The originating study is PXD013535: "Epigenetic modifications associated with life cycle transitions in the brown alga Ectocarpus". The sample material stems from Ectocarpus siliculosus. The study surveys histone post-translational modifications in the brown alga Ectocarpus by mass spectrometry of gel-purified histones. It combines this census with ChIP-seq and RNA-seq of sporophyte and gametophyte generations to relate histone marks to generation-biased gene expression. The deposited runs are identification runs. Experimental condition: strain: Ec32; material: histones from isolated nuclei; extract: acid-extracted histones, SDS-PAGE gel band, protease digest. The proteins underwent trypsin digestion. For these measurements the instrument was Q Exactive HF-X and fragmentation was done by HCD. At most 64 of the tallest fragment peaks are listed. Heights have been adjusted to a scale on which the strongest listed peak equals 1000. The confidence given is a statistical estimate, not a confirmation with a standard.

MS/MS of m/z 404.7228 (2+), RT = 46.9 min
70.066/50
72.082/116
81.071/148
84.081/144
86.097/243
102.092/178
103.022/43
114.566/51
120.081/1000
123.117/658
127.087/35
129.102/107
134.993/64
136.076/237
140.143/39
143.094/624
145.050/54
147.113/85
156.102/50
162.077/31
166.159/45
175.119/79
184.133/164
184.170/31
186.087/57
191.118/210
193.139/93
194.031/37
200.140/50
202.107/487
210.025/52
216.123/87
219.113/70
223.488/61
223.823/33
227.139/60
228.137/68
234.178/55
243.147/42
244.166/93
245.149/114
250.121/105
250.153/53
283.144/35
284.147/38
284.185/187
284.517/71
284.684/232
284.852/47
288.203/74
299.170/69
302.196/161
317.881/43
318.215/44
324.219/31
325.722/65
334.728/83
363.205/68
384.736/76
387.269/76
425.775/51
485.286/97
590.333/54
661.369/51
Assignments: 147.113 [y1], 250.121 [y2], 363.205 [y3], 590.333 [y5], 661.369 [y6], 219.113 [b2], 129.102 [y1-H2O], 191.118 [a2], 299.170 [int(ANL)], 84.081 [Imm-K-NH3], 86.097 [Imm-L/I], 120.081 [Imm-F]
Best match: FANLICK
Confidence in the match: medium
Competing matches: nothing close